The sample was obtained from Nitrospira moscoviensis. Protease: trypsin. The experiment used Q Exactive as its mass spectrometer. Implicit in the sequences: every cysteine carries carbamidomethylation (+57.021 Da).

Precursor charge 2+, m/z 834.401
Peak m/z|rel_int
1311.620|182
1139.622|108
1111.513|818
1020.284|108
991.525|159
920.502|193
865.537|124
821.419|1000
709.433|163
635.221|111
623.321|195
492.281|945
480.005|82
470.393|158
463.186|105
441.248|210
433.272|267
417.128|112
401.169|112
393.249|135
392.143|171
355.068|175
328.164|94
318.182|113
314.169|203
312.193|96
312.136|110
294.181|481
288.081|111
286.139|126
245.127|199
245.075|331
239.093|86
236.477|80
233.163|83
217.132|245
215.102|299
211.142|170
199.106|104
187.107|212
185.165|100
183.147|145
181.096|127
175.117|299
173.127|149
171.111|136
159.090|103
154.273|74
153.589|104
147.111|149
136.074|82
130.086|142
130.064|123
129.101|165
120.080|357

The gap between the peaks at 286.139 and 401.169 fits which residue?
Between the peaks lies a gap of 115.030, matching aspartate (D), for which the residue mass is 115.027.

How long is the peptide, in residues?
Length: 15 residues.

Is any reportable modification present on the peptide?
None.

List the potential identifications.
IGDDEFAVPTMPTFK
Posterior probability: 0.99

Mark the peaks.
120.080 -> immonium F, 129.101 -> y1-H2O, 130.086 -> y1-NH3, 147.111 -> y1, 171.111 -> b2, 286.139 -> b3, 288.081 -> int(GDD), 294.181 -> y2, 318.182 -> int(FAV), 392.143 -> int(DEF), 401.169 -> b4, 492.281 -> y4, 623.321 -> y5, 821.419 -> y7, 991.525 -> y9

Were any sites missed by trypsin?
Missed cleavages: none.

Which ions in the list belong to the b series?
b2, b3 and b4.